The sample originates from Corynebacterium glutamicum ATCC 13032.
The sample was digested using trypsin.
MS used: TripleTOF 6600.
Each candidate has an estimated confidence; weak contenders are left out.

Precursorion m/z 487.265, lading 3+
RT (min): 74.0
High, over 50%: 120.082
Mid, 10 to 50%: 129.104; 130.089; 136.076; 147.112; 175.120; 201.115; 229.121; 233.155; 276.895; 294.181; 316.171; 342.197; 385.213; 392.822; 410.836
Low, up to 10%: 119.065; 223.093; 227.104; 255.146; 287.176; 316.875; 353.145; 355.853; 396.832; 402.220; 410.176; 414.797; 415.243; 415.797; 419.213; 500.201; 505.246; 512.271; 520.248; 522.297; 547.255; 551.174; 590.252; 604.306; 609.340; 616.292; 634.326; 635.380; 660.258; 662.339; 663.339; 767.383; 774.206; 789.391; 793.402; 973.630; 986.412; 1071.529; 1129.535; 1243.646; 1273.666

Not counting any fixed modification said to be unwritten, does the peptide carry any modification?
No modifications to list.

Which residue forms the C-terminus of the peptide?
Lysine [K].

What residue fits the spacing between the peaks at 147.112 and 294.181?
Measured gap 147.069 versus residue mass 147.068: a match to phenylalanine (F).

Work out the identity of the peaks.
147.112 (y1 +K); 294.181 (y2 +F); 522.297 (y4 +DL); 635.380 (y5 +L); 1071.529 (y9); 662.339 (b6); 120.082 (immonium F); 136.076 (immonium Y)

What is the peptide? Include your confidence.
FLKEGSYLDLFK, 99%

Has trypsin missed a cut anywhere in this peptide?
Yes, 1: after K3.

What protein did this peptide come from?
Malate:quinone oxidoreductase (mqo, O69282), residues 331 to 342.